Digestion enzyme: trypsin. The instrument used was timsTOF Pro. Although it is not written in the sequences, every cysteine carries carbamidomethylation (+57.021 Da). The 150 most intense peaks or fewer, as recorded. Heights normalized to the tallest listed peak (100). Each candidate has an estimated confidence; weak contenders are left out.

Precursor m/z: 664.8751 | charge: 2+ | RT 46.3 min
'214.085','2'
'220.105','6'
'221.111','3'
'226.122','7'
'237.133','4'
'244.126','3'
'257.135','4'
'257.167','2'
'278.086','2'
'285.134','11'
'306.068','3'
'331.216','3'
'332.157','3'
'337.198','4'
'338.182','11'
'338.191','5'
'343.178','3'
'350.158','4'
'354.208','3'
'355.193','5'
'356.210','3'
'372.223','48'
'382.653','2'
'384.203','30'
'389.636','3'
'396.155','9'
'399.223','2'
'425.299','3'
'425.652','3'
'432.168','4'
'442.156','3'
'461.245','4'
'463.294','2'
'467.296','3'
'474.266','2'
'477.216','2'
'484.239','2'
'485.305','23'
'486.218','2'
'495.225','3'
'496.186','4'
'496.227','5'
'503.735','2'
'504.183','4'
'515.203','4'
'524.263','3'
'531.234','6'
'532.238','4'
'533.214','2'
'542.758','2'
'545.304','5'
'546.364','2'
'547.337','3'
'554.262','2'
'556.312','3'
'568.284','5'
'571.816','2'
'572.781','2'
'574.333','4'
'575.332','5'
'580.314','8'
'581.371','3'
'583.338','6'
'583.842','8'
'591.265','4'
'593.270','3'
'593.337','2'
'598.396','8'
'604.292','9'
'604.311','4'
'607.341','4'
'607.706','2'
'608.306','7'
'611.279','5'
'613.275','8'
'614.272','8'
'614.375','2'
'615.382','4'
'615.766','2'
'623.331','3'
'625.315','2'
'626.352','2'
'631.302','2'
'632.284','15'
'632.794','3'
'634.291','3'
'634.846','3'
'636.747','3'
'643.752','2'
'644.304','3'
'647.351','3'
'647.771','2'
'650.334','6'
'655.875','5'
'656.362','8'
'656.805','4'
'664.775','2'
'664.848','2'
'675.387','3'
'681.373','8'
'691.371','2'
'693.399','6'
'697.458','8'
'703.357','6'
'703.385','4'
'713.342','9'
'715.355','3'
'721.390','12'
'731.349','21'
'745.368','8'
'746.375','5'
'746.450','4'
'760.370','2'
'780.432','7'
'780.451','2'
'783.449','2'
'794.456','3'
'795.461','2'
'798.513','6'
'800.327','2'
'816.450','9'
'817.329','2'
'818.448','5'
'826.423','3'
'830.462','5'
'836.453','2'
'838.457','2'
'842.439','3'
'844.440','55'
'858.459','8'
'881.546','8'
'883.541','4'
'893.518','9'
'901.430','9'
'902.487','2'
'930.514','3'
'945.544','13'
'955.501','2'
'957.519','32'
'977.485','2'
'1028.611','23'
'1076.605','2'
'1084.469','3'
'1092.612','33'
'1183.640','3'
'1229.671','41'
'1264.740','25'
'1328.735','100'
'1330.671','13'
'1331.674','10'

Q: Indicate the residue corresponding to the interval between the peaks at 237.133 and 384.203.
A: Taking the difference yields 147.070, in agreement with phenylalanine (F), residue mass 147.068.

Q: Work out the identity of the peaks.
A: y3 +PQK 372.22; y4 +L 485.31; y5 +L 598.40; y6 +V 697.46; y7 +T 798.51; y8 +M[Oxidation] 945.54; y9 +F 1092.61; y10 +H 1229.67; b2 +VH 237.13; b3 +F 384.20; b4 +M[Oxidation] 531.23; b5 +T 632.28; b6 +V 731.35; b7 +L 844.44; b8 +L 957.52; y3-NH3 355.19; y4-H2O 467.30; y5-NH3 581.37; y8-CH4SO 881.55; y9-CH4SO 1028.61; b5-CH4SO 568.28; b6-H2O 713.34; b7-H2O 826.42; b8-CH4SO 893.52; a3 356.21; a5 604.29; a6 703.36; precursor-H2O^2 655.88; precursor-NH3^2 656.36; precursor 1328.74; HF internal 285.13; FM[Oxidation]T internal 396.16; HFM[Oxidation] internal 432.17; M[Oxidation]TVL internal 461.25; FM[Oxidation]TV internal 495.23; HFM[Oxidation]T internal 533.21

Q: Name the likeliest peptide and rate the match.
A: VHFM[Oxidation]TVLLPQK
Estimated probability: 99%

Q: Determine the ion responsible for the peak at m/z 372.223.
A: m/z: 372.223 | Ion: y3 | Description: the last 3 residues (PQK), charge 1+

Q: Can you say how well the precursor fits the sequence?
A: That is an error of +2.6 ppm, since the calculated m/z is 664.8734.